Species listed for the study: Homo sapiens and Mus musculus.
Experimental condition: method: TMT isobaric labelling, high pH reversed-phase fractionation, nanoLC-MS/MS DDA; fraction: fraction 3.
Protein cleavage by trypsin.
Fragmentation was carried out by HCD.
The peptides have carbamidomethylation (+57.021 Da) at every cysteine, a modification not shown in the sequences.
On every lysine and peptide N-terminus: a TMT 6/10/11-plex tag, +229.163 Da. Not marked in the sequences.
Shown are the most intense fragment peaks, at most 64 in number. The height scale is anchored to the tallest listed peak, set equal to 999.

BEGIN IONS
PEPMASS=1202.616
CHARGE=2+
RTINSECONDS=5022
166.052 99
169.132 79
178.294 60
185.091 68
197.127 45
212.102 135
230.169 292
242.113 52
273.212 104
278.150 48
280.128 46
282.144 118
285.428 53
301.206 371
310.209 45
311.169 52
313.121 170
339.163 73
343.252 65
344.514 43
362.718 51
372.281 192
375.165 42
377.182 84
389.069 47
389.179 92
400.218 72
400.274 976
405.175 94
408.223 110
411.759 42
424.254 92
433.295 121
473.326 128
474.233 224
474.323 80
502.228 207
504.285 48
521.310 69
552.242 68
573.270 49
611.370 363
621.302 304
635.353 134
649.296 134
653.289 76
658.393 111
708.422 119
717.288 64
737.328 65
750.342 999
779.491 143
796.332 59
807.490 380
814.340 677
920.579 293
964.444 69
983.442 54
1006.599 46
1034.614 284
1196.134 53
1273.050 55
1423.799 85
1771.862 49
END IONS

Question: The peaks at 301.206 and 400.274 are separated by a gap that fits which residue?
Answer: It works out to 99.068, which fits valine (V) (residue mass 99.068).

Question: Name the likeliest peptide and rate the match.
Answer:
  AVPNPVINPYQPAPPSGYFM(ox) - 99%

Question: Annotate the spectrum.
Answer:
ion	m/z
y1 +M(ox)	166.05
y2 +F	313.12
y6	717.29
y7 +P	814.34
b1 +A	301.21
b2 +V	400.27
b4 +PN	611.37
b5 +P	708.42
b6 +V	807.49
b7 +I	920.58
b8 +N	1034.61
y6-CH4SO	653.29
y7-CH4SO	750.34
y7-H2O	796.33
a1	273.21
a2	372.28
a6	779.49
int VP-CO	169.13
int PS	185.09
int VP	197.13
int PN	212.10
int PSG	242.11
int PPS	282.14
int PVI	310.21
int VPN	311.17
int PPSG	339.16
int NPY	375.17
int PYQ	389.18
int PSGY	405.18
int VPNP	408.22
int NPVI	424.25
int PPSGY	502.23
int PNPVI	521.31
int PSGYF	552.24
int PNPVIN	635.35
int PPSGYF	649.30
tag ion	230.17

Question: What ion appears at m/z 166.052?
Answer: m/z 166.052: y1, the last residue (M), charge 1+.

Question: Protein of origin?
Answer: Polyadenylate-binding protein 1 (PABPC1, P11940, Homo sapiens), residues 391 to 410; the same sequence is also encoded elsewhere (other genes: 1).